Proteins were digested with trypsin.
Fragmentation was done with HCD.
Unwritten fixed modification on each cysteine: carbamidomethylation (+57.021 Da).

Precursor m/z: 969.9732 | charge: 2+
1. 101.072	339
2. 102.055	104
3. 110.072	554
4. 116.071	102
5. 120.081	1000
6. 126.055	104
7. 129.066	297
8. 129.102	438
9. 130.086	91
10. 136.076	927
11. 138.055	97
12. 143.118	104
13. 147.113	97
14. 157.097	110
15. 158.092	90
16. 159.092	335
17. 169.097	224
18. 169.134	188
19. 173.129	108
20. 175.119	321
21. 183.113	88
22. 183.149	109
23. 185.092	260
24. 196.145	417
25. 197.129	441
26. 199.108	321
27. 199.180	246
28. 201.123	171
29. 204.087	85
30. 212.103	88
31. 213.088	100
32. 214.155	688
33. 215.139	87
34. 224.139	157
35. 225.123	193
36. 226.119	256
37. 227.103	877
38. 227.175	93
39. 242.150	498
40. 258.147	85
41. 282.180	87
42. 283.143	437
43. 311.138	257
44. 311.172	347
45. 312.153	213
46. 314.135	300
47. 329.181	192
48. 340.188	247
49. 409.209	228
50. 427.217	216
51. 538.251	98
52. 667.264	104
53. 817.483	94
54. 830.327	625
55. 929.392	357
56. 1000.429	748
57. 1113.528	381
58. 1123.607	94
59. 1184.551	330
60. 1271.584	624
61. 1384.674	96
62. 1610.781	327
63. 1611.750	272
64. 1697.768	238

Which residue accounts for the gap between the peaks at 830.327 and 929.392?
The observed gap, 99.065, agrees with the residue mass of valine (V), 99.068.

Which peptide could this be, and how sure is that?
QISPELSALAVYCCATR [near certain, 99%]

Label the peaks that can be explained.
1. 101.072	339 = a1
2. 102.055	104 = Imm-E
3. 110.072	554 = unassigned
4. 116.071	102 = unassigned
5. 120.081	1000 = unassigned
6. 126.055	104 = unassigned
7. 129.066	297 = unassigned
8. 129.102	438 = unassigned
9. 130.086	91 = unassigned
10. 136.076	927 = Imm-Y
11. 138.055	97 = unassigned
12. 143.118	104 = unassigned
13. 147.113	97 = unassigned
14. 157.097	110 = internal-SP-CO
15. 158.092	90 = y1-NH3
16. 159.092	335 = unassigned
17. 169.097	224 = unassigned
18. 169.134	188 = unassigned
19. 173.129	108 = internal-IS-CO
20. 175.119	321 = y1
21. 183.113	88 = internal-IS-H2O
22. 183.149	109 = unassigned
23. 185.092	260 = internal-SP
24. 196.145	417 = unassigned
25. 197.129	441 = unassigned
26. 199.108	321 = internal-PE-CO
27. 199.180	246 = unassigned
28. 201.123	171 = internal-IS
29. 204.087	85 = unassigned
30. 212.103	88 = unassigned
31. 213.088	100 = unassigned
32. 214.155	688 = a2
33. 215.139	87 = unassigned
34. 224.139	157 = b2-H2O
35. 225.123	193 = b2-NH3
36. 226.119	256 = unassigned
37. 227.103	877 = internal-PE
38. 227.175	93 = unassigned
39. 242.150	498 = b2
40. 258.147	85 = unassigned
41. 282.180	87 = unassigned
42. 283.143	437 = unassigned
43. 311.138	257 = unassigned
44. 311.172	347 = b3-H2O
45. 312.153	213 = b3-NH3
46. 314.135	300 = internal-SPE
47. 329.181	192 = b3
48. 340.188	247 = internal-PEL
49. 409.209	228 = b4-NH3
50. 427.217	216 = internal-ISPE
51. 538.251	98 = b5-NH3
52. 667.264	104 = y5
53. 817.483	94 = unassigned
54. 830.327	625 = y6
55. 929.392	357 = y7
56. 1000.429	748 = y8
57. 1113.528	381 = y9
58. 1123.607	94 = unassigned
59. 1184.551	330 = y10
60. 1271.584	624 = y11
61. 1384.674	96 = y12
62. 1610.781	327 = y14
63. 1611.750	272 = unassigned
64. 1697.768	238 = y15

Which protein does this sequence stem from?
1-phosphatidylinositol 4,5-bisphosphate phosphodiesterase delta-3 (Plcd3, Q8K2J0, Mus musculus), residues 519 to 535.

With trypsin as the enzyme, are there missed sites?
No site was missed.

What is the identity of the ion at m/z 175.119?
That peak, m/z 175.119, is y1: the last residue (R), charge 1+.